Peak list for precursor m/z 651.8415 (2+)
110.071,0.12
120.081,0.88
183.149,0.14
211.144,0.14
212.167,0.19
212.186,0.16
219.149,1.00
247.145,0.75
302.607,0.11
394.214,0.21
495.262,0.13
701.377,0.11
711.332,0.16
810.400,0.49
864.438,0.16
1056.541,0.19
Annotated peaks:
ion	m/z
y5	495.262
y7 +TD	711.332
y8 +V	810.400
y10 +FV	1056.541
b2 +FV	247.145
b3 +F	394.214
a2	219.149
imm. F	120.081
Rank 1: FVFVVTDGGYAK - probable, 90%
Mods: none; Mass error: +2.2 ppm; Cleavages seen: 5 of 11; From protein: DNA gyrase subunit A (gyrA, A0ACD4B600); Residues: 724-735; Measured neutral mass: 1301.668 Da

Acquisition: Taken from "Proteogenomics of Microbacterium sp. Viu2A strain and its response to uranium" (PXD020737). Sample: Microbacterium sp. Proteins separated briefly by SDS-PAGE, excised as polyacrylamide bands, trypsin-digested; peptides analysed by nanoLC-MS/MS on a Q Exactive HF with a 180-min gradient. Conditions of this sample: strain: Viu2A. Enzyme used for proteolysis: trypsin. The experiment used Q Exactive HF as its mass spectrometer.